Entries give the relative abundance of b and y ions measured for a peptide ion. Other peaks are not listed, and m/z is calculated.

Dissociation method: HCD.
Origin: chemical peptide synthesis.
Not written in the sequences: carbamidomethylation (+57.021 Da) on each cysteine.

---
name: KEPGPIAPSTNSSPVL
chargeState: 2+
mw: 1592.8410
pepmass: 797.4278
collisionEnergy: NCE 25
Mz: [1336.711, 1266.632, 1179.600, 1092.568, 978.525, 972.500, 901.463, 877.478, 790.446, 731.880, 693.393, 682.346, 633.820, 622.356, 590.304, 546.788, 502.287, 415.255, 412.219, 328.223, 258.145, 231.170]
relInt: [50, 310, 50, 30, 20, 80, 210, 20, 20, 320, 360, 190, 110, 150, 30, 10, 20, 90, 30, 1000, 60, 30]
annotation: ["y14", "b13", "b12", "b11", "b10", "y10", "y9", "b9", "b8", "b15²⁺", "b7", "b14²⁺", "b13²⁺", "b6", "b12²⁺", "b11²⁺", "y5", "y4", "b4", "y3", "b2", "y2"]

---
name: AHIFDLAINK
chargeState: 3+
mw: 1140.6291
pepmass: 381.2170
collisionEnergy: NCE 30
Mz: [697.367, 584.283, 469.256, 445.277, 374.240, 322.187, 292.645, 261.156, 209.103, 147.113]
relInt: [270, 660, 90, 660, 590, 530, 50, 1000, 600, 590]
annotation: ["b6", "b5", "b4", "y4", "y3", "b3", "b5²⁺", "y2", "b2", "y1"]

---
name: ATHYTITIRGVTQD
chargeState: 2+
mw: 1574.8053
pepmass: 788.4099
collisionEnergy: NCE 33
Mz: [1266.669, 1103.605, 1002.558, 889.474, 788.426, 702.367, 675.342, 574.262, 473.214, 310.151, 262.103, 173.092]
relInt: [660, 1000, 330, 340, 580, 160, 130, 50, 120, 640, 40, 60]
annotation: ["y11", "y10", "y9", "y8", "y7", "y12²⁺", "y6", "b5", "b4", "b3", "y2", "b2"]

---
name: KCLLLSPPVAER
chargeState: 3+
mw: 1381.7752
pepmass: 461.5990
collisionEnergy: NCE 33
Mz: [755.405, 715.417, 668.373, 628.385, 571.320, 515.301, 474.267, 402.217, 375.199, 334.690, 289.133, 286.164, 175.119]
relInt: [60, 120, 250, 110, 1000, 160, 150, 40, 110, 460, 20, 190, 80]
annotation: ["y7", "b6", "y6", "b5", "y5", "b4", "y4", "b3", "y3", "y6²⁺", "b2", "y5²⁺", "y1"]

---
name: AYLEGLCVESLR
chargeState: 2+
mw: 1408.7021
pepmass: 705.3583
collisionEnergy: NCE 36
Mz: [1175.609, 1062.525, 933.482, 876.461, 763.377, 603.346, 534.256, 504.278, 382.192, 375.235, 348.192, 288.203, 235.108, 175.119]
relInt: [340, 720, 1000, 170, 550, 190, 10, 190, 20, 220, 100, 40, 740, 160]
annotation: ["y10", "y9", "y8", "y7", "y6", "y5", "b5", "y4", "y6²⁺", "y3", "b3", "y2", "b2", "y1"]

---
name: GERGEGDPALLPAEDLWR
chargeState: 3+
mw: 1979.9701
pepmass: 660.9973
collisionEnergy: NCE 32
Mz: [1112.610, 1095.543, 999.526, 982.459, 886.442, 869.375, 789.389, 718.352, 701.285, 589.309, 548.275, 529.237, 500.267, 491.733, 474.282, 443.725, 435.191, 399.672, 361.198, 175.119]
relInt: [30, 120, 100, 320, 1000, 380, 140, 100, 320, 50, 30, 20, 30, 110, 80, 330, 150, 50, 20, 50]
annotation: ["y9", "b11", "y8", "b10", "y7", "b9", "y6", "y5", "b7", "y4", "b11²⁺", "b5", "y8²⁺", "b10²⁺", "y3", "y7²⁺", "b9²⁺", "b8²⁺", "y2", "y1"]

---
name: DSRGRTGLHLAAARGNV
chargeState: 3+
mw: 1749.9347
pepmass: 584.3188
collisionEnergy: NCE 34
Mz: [908.506, 771.447, 696.895, 658.363, 653.852, 618.334, 587.326, 582.815, 547.297, 516.289, 490.755, 454.757, 359.167, 118.086]
relInt: [118, 588, 118, 1000, 118, 235, 412, 118, 176, 176, 353, 176, 59, 176]
annotation: ["y9", "y8", "y14²⁺", "y7", "b13²⁺", "b12²⁺", "y6", "b11²⁺", "b10²⁺", "y5", "b9²⁺", "y9²⁺", "b3", "y1"]

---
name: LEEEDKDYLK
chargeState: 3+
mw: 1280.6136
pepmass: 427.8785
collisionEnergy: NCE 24
Mz: [1022.431, 910.452, 859.368, 781.409, 666.382, 584.772, 538.287, 520.251, 455.729, 423.260, 391.208, 372.177, 333.695, 260.197, 243.134, 147.113]
relInt: [60, 60, 10, 60, 40, 1000, 80, 490, 60, 110, 100, 20, 40, 40, 180, 170]
annotation: ["b8", "y7", "b7", "y6", "y5", "y9²⁺", "y4", "y8²⁺", "y7²⁺", "y3", "y6²⁺", "b3", "y5²⁺", "y2", "b2", "y1"]

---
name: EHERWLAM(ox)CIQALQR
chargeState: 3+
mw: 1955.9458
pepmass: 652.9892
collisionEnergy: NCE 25
Mz: [1229.519, 1106.545, 1069.488, 1035.507, 922.453, 888.472, 851.416, 845.929, 827.895, 781.408, 771.353, 738.332, 735.834, 728.441, 671.805, 615.357, 615.263, 610.318, 553.776, 552.253, 535.248, 518.257, 487.299, 461.730, 444.740, 426.212, 416.262, 396.151, 369.670, 364.724, 308.182, 303.178, 267.109, 175.119]
relInt: [30, 90, 50, 110, 140, 260, 100, 330, 20, 70, 60, 30, 90, 270, 110, 1000, 220, 170, 90, 30, 250, 170, 400, 120, 50, 90, 150, 50, 20, 40, 50, 90, 160, 110]
annotation: ["b9", "y9", "b8", "y8", "b7", "y7", "b6", "y13²⁺", "b13²⁺", "y12²⁺", "b12²⁺", "b5", "b11²⁺", "y6", "b10²⁺", "y5", "b9²⁺", "y10²⁺", "y9²⁺", "b4", "b8²⁺", "y8²⁺", "y4", "b7²⁺", "y7²⁺", "b6²⁺", "y3", "b3", "b5²⁺", "y6²⁺", "y5²⁺", "y2", "b2", "y1"]

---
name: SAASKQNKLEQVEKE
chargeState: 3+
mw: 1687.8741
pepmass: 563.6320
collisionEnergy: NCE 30
Mz: [1185.622, 1116.589, 1057.564, 874.452, 815.437, 801.428, 771.418, 765.910, 761.368, 730.391, 707.370, 686.875, 642.849, 632.325, 622.828, 593.315, 573.299, 558.798, 529.285, 504.266, 501.777, 464.764, 445.241, 437.729, 408.222, 405.198, 317.146, 276.155, 230.114, 203.103, 159.076, 148.060]
relInt: [40, 40, 30, 240, 110, 90, 180, 1000, 360, 480, 330, 200, 150, 240, 150, 160, 70, 80, 210, 140, 40, 200, 50, 70, 50, 210, 90, 470, 230, 20, 920, 1000]
annotation: ["b11", "y9", "b10", "y7", "b8", "y14²⁺", "b14²⁺", "y13²⁺", "y6", "y12²⁺", "b13²⁺", "y11²⁺", "b12²⁺", "y5", "y10²⁺", "b11²⁺", "b6", "y9²⁺", "b10²⁺", "y4", "y8²⁺", "b9²⁺", "b5", "y7²⁺", "b8²⁺", "y3", "b4", "y2", "b3", "y3²⁺", "b2", "y1"]

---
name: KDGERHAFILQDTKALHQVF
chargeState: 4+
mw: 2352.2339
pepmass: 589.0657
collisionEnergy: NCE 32
Mz: [1167.627, 1058.563, 1054.543, 981.021, 941.459, 912.492, 842.488, 756.384, 742.387, 730.059, 714.393, 705.860, 697.036, 654.350, 650.356, 648.346, 643.356, 608.664, 584.317, 570.969, 530.272, 527.775, 472.272, 471.233, 421.748, 397.699, 393.213, 362.180, 322.182, 265.155, 244.129, 166.086]
relInt: [40, 30, 40, 30, 50, 40, 50, 70, 70, 50, 110, 500, 210, 1000, 30, 300, 70, 50, 400, 20, 60, 490, 200, 340, 30, 90, 20, 40, 40, 190, 50, 480]
annotation: ["b10", "y9", "b9", "b17²⁺", "b8", "b16²⁺", "y7", "b13²⁺", "y19³⁺", "b19³⁺", "y6", "b12²⁺", "b18³⁺", "b17³⁺", "y11²⁺", "b11²⁺", "y5", "b16³⁺", "b10²⁺", "b15³⁺", "y4", "b9²⁺", "y8²⁺", "b8²⁺", "y7²⁺", "b7²⁺", "y3", "b6²⁺", "y5²⁺", "y2", "b2", "y1"]